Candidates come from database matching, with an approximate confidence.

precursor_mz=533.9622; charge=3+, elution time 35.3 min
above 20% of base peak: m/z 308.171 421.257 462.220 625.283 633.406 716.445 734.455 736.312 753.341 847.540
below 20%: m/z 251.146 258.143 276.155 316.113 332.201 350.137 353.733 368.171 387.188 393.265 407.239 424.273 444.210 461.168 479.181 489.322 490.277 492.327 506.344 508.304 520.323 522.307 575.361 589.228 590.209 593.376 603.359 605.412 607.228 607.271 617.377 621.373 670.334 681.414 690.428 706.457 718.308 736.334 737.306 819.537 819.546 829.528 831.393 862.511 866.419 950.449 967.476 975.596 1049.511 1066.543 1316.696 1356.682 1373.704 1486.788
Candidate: LLGHLVTLQYGEEK
Est. probability: 0.99
Other contenders: nothing close
Formula: C73H118N18O22
Theoretical neutral mass: 1598.8668 Da
Precursor mass error: -1.3 ppm
Intensity explained: 77%
Observed mass: 1598.865 Da
Residues the ladder does not order: G11-E12, E13-K14
Ions assigned: 276.16 = y2, 462.22 = y4, 625.28 = y5, 753.34 = y6, 866.42 = y7, 967.48 = y8, 1066.54 = y9, 1316.70 = y11, 1373.70 = y12, 1486.79 = y13, 421.26 = b4, 633.41 = b6, 734.46 = b7, 847.54 = b8, 424.27 = b8^2+, 975.60 = b9, 258.14 = y2-H2O, 387.19 = y3-H2O, 444.21 = y4-H2O, 607.27 = y5-H2O, 736.31 = y6-NH3, 368.17 = y6-H2O^2+, 950.45 = y8-NH3, 1049.51 = y9-NH3, 1356.68 = y12-NH3, 716.45 = b7-H2O, 829.53 = b8-H2O, 605.41 = a6, 706.46 = a7, 819.55 = a8, 308.17 = int LGH, 316.11 = int GEE, 350.14 = int YGE, 407.24 = int GHLV, 479.18 = int YGEE

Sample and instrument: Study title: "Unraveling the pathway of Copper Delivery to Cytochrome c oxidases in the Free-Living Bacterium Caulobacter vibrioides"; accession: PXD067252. Sample species: Caulobacter vibrioides NA1000. The sample: strain: NA1000; material: whole cells. The sample was digested using trypsin. The instrument was timsTOF Pro.